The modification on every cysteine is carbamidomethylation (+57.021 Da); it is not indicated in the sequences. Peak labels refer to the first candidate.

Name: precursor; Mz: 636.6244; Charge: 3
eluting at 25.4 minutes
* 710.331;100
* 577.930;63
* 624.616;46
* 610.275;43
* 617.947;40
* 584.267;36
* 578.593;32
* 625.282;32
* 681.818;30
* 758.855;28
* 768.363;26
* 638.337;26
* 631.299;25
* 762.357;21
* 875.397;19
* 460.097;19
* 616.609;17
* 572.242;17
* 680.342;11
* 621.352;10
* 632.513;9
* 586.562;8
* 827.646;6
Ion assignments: 631.299 is y10²⁺, 681.818 is y11²⁺, 710.331 is y12²⁺, 758.855 is y13-H2O²⁺, 875.397 is y15²⁺
Proposed sequence: GTTNDGTDDNQDRVPFR (0.90)
Mods: none
Share of listed intensity explained: 30%
From protein: ATP-binding protein (Fjoh_4097, A5FCF9)
Residues the ladder does not order: G1-T2, T3-D5, D8-R17

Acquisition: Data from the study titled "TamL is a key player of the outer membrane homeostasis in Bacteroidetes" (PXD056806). The sample originates from Flavobacterium johnsoniae. The sample: medium: CYE medium. The proteins were cleaved with trypsin. MS instrument: timsTOF Pro.